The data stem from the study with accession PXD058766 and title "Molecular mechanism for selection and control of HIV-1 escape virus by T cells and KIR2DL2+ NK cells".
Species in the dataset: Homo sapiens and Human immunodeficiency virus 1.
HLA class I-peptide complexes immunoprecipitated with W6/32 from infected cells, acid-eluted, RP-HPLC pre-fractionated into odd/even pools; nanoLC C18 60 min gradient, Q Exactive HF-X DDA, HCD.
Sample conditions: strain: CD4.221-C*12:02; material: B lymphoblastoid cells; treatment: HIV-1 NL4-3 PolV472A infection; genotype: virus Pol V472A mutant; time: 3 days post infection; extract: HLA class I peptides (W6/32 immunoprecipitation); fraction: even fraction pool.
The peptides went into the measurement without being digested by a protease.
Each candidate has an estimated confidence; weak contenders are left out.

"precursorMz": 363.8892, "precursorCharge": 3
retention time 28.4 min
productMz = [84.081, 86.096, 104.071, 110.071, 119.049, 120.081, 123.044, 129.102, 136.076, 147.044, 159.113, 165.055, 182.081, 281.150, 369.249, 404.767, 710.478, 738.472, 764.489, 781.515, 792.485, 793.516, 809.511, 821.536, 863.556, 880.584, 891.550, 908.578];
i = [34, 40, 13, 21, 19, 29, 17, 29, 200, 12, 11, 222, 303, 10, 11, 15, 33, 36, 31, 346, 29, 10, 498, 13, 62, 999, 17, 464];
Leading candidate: RTKRPVAVY (probable)
Modified residues: none | Molecular formula: C49H84N16O12 | Theoretical neutral mass: 1088.6455 Da | Backbone bonds with an ion: 3 of 8 | Protein's organism: Homo sapiens | Order taken from the database: R1-V6
Peak identities:
m/z 84.081: immonium K-NH3
m/z 136.076: immonium Y
m/z 182.081: y1
m/z 281.150: y2
m/z 710.478: a6
m/z 738.472: b6
m/z 781.515: a7
m/z 792.485: b7-NH3
m/z 809.511: b7
m/z 880.584: a8
m/z 891.550: b8-NH3
m/z 908.578: b8